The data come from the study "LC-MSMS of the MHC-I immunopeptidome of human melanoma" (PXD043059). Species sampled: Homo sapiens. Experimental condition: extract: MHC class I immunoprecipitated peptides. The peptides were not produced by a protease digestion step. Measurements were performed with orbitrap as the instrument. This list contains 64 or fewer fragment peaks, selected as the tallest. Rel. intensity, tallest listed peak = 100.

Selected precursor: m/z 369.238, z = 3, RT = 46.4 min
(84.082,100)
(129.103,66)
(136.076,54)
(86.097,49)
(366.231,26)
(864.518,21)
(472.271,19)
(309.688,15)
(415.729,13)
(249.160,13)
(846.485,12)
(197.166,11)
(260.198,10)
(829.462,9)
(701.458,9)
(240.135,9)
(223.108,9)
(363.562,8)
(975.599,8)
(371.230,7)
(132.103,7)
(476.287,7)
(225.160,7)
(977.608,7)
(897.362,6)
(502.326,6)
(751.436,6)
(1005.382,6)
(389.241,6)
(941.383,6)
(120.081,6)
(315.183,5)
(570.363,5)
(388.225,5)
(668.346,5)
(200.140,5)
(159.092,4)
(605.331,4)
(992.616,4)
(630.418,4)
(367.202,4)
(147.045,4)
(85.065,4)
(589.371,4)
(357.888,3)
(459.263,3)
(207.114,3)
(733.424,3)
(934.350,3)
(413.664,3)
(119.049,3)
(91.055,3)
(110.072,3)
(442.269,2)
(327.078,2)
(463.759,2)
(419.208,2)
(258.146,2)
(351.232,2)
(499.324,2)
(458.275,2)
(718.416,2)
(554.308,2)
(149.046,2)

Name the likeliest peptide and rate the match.
KLYAKLEKL
Estimated probability: 0.99

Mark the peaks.
132.103 [y1 +L] | 260.198 [y2 +K] | 389.241 [y3 +E] | 502.326 [y4 +L] | 630.418 [y5 +K] | 701.458 [y6 +A] | 351.232 [y6++] | 864.518 [y7 +Y] | 977.608 [y8 +L] | 476.287 [b4] | 371.230 [y3-H2O] | 225.160 [b2-NH3] | 388.225 [b3-NH3] | 458.275 [b4-H2O] | 459.263 [b4-NH3] | 363.562 [p-NH3+++] | 442.269 [AKLE internal] | 499.324 [KLEK internal] | 84.082 [K-NH3 immonium] | 86.097 [L/I immonium] | 136.076 [Y immonium]

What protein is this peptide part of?
Centrosomal protein CEP57L1 (CEP57L1, Q8IYX8), residues 167 to 175.

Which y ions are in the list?
y1, y2, y3, y4, y5, y6, y7 and y8.